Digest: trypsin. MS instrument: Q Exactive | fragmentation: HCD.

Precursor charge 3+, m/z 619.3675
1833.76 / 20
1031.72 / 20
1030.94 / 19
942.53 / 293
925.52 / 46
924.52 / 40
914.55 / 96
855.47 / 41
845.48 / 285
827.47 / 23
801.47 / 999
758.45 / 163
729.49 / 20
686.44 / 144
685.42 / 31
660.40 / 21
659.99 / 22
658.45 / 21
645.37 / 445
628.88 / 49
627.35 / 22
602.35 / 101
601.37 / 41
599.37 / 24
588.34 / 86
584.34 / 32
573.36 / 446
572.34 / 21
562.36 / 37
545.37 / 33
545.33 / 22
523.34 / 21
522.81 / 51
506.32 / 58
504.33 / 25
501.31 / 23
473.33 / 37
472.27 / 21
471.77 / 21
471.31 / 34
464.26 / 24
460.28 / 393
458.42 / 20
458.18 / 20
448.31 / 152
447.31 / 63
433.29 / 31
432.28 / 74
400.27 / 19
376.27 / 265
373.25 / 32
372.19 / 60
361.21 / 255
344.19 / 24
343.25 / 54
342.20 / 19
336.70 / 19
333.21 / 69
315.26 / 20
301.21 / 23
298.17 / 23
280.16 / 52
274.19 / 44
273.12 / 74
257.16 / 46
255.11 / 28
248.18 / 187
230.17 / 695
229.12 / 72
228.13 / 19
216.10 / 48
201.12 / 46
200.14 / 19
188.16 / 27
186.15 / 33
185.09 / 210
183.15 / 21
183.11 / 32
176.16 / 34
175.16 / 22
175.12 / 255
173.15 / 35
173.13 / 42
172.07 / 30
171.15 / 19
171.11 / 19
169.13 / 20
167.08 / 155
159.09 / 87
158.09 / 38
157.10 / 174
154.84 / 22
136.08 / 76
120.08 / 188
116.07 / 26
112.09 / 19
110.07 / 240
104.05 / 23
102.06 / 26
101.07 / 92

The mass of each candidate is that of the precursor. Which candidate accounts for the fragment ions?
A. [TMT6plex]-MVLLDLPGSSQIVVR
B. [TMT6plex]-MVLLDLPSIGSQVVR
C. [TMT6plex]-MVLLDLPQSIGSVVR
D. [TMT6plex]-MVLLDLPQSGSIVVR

Option B. A count of matched b and y ions gives 12 for A, 16 for B, 12 for C and 12 for D.

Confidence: 99%
What each peak is: 801.47: b5, 230.17: whole tag, 573.36: b3, 645.37: y6, 460.28: b2, 942.53: y9, 845.48: y8, 361.21: b1, 175.12: y1, 185.09: int(PS), 157.10: int(PS-CO), 758.45: y7, 167.08: int(PS-H2O), 686.44: b4, 914.55: b6, 101.07: immonium Q, 588.34: y5, 432.28: a2, 273.12: int(GSQ), 229.12: int(LD), 333.21: a1, 372.19: int(GSQV), 280.16: int(LPS-H2O), 216.10: int(SQ), 201.12: int(SI), 925.52: y9-H2O isotope, 257.16: y2-NH3, 274.19: y2, 173.13: int(SI-CO), 924.52: y9-H2O, 158.09: y1-NH3, 545.37: a3, 373.25: y3, 183.11: int(SI-H2O), 255.11: int(GSQ-H2O), 501.31: y4, 827.47: y8-H2O, 298.17: int(LPS), 104.05: immonium M, 627.35: y6-H2O, 472.27: y9++ isotope, 658.45: a4, 471.77: y9++, 200.14: int(QV-CO), 112.09: immonium R-NH3, 171.11: int(IG), 342.20: int(LLD), 228.13: int(QV)